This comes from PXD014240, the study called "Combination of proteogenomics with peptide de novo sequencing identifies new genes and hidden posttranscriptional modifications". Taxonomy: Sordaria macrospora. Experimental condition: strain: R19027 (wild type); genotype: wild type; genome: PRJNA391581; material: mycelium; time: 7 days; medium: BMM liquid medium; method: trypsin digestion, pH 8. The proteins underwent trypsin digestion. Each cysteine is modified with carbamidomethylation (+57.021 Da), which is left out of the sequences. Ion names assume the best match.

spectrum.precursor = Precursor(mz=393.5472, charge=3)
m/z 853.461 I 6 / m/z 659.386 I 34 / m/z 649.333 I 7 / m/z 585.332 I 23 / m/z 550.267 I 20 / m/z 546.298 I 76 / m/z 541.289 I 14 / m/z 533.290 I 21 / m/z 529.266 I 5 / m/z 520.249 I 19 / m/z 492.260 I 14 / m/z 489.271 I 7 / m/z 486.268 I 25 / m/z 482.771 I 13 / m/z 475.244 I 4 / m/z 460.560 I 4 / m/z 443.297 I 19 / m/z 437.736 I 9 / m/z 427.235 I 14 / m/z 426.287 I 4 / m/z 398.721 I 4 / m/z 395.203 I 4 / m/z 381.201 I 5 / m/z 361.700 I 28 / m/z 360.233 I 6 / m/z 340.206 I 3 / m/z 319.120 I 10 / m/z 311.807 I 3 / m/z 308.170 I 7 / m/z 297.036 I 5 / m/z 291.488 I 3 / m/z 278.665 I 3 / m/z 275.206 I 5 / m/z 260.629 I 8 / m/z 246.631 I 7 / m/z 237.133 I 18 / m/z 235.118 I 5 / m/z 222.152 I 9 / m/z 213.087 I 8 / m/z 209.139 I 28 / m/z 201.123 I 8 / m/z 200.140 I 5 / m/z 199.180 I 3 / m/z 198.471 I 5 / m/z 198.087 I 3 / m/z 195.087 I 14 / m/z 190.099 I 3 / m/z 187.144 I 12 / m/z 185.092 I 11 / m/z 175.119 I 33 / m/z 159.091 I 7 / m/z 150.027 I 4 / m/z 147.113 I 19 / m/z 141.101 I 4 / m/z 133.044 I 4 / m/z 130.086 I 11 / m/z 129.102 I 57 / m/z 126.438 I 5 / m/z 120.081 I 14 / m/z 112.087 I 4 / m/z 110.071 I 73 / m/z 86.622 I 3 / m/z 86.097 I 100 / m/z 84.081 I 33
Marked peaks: y1 +R (175.119), y3 +GK (360.233), y4 +E (489.271), y5 +G (546.298), y6 +I (659.386), y7²⁺ +H (398.721), y8 +G (853.461), y8²⁺ (427.235), y10²⁺ +DI (541.289), b2 +PD (213.087), b5 +IGH (520.249), b5²⁺ (260.629), y5-NH3 (529.266), b6-H2O²⁺ (308.170), a2 (185.092), GH internal (195.087), immonium K-NH3 (84.081), immonium L/I (86.097), immonium H (110.071), immonium R-NH3 (112.087)
Hits:
#1 PDIGHIGEGKR (0.99)
Modified residues: none
Calculated mass: 1177.6204 Da
Precursor error: -0.5 ppm
Backbone bonds with an ion: 9 of 10
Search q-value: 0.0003
Cleavage: one end was not made by the enzyme
Residues the ladder does not order: G9-K10